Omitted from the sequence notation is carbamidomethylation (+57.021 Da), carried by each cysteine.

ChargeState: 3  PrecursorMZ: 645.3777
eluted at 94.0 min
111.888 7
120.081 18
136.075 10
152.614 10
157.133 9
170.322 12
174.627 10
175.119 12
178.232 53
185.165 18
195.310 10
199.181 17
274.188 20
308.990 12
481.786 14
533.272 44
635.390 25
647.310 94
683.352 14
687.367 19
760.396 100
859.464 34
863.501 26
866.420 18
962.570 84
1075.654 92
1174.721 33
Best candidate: ISAIHILDVLVLNGSDVR (confidence 0.99)
Modified residues: none
Molecular formula: C86H148N24O26
Theoretical neutral mass: 1933.0997 Da
Precursor mass error: +6.0 ppm
Explained intensity: 71%
Bonds covered: 9 of 17
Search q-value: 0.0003
Protein match: Cap-specific mRNA (nucleoside-2'-O-)-methyltransferase 1 (Cmtr1, Q9DBC3)
Position in protein: 654-671
Explained peaks: 175.12 y1 | 274.19 y2 | 533.27 y5 | 647.31 y6 | 760.40 y7 | 859.46 y8 | 635.39 b6 | 863.50 b8 | 962.57 b9 | 481.79 b9^2 | 1075.65 b10 | 1174.72 b11

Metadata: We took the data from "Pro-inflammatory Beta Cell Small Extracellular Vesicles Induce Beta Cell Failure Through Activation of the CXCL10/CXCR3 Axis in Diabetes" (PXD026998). Origin (species): Mus musculus. Experimental condition: strain: MIN6; material: small extracellular vesicles from beta cells. The protease here was trypsin. Peptides were fragmented with HCD and the spectra were recorded on Orbitrap Fusion Lumos.